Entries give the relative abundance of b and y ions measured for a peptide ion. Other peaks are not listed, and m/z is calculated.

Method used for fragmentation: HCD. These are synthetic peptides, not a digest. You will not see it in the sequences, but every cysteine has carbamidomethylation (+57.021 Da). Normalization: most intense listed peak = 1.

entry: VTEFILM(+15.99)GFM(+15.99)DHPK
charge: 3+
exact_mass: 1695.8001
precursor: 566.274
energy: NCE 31
peak_list:
  147.1128: 0.790  # y1
  201.1234: 0.970  # b2
  244.1656: 0.640  # y2
  330.1660: 0.100  # b3
  381.2245: 0.130  # y3
  424.1920: 0.070  # y7++
  477.2344: 0.140  # b4
  496.2514: 0.120  # y4
  497.7097: 0.350  # y8++
  554.2517: 0.720  # y9++
  590.3184: 0.100  # b5
  610.7938: 0.460  # y10++
  643.2868: 0.260  # y5
  684.3279: 0.620  # y11++
  748.8492: 0.580  # y12++
  790.3552: 0.250  # y6
  799.3731: 0.670  # y13++
  847.3767: 1.000  # y7
  994.4121: 0.560  # y8
  1107.4962: 0.540  # y9
  1220.5802: 0.130  # y10

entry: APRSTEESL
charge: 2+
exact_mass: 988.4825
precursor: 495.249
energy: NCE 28
peak_list:
  132.1019: 0.370  # y1
  219.1339: 0.590  # y2
  321.6639: 0.060  # b6++
  325.1983: 0.030  # b3
  348.1765: 0.020  # y3
  386.1852: 0.160  # b7++
  429.7012: 0.120  # b8++
  459.7300: 0.020  # y8++
  477.2191: 0.030  # y4
  513.2780: 0.060  # b5
  642.3206: 0.380  # b6
  771.3632: 1.000  # b7
  821.4000: 0.020  # y7
  858.3952: 0.550  # b8
  918.4527: 0.020  # y8

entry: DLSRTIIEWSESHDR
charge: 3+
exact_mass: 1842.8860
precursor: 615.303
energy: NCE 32
peak_list:
  175.1190: 0.300  # y1
  214.1060: 0.040  # y3++
  229.1183: 0.090  # b2
  257.6221: 0.130  # y4++
  287.1532: 0.020  # b5++
  290.1459: 0.110  # y2
  322.1433: 0.030  # y5++
  343.6952: 0.070  # b6++
  365.6594: 0.210  # y6++
  400.2372: 0.020  # b7++
  427.2048: 0.150  # y3
  458.6990: 0.230  # y7++
  464.7585: 0.040  # b8++
  472.2514: 0.050  # b4
  514.2368: 0.580  # y4
  523.2203: 0.050  # y8++
  557.7982: 0.030  # b9++
  573.2991: 0.200  # b5
  601.3142: 0.020  # b10++
  643.2794: 0.460  # y5
  686.3832: 0.630  # b6
  730.3115: 1.000  # y6
  764.8788: 0.020  # y12++
  799.4672: 0.440  # b7
  808.3948: 0.140  # y13++
  835.3945: 0.030  # b14++
  916.3907: 0.450  # y7
  928.5098: 0.930  # b8
  1045.4333: 0.220  # y8
  1114.5891: 0.070  # b9
  1158.5175: 0.030  # y9
  1201.6212: 0.030  # b10
  1330.6637: 0.020  # b11
  1417.6958: 0.010  # b12

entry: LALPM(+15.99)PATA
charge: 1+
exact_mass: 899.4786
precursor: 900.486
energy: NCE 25
peak_list:
  359.1925: 0.230  # y4
  395.2653: 0.010  # b4
  506.2279: 0.020  # y5
  542.3007: 0.210  # b5
  603.2807: 1.000  # y6
  710.3906: 0.070  # b7
  716.3647: 0.120  # y7
  811.4382: 0.090  # b8

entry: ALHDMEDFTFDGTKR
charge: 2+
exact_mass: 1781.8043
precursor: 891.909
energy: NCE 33
peak_list:
  175.1190: 0.270  # y1
  185.1284: 0.020  # b2
  303.2139: 0.040  # y2
  322.1874: 0.440  # b3
  404.2616: 0.010  # y3
  437.2143: 0.390  # b4
  461.2831: 0.640  # y4
  568.2548: 0.120  # b5
  576.3100: 0.080  # y5
  608.2856: 0.010  # y10++
  697.2974: 0.100  # b6
  723.3784: 0.100  # y6
  731.3194: 0.040  # y12++
  799.8488: 1.000  # y13++
  812.3243: 0.110  # b7
  824.4261: 0.190  # y7
  856.3909: 0.090  # y14++
  959.3928: 0.050  # b8
  971.4945: 0.350  # y8
  1060.4404: 0.020  # b9
  1086.5215: 0.280  # y9
  1215.5641: 0.290  # y10
  1322.5358: 0.050  # b11
  1346.6045: 0.400  # y11
  1461.6315: 0.510  # y12
  1598.6904: 0.040  # y13
  1608.6998: 0.010  # b14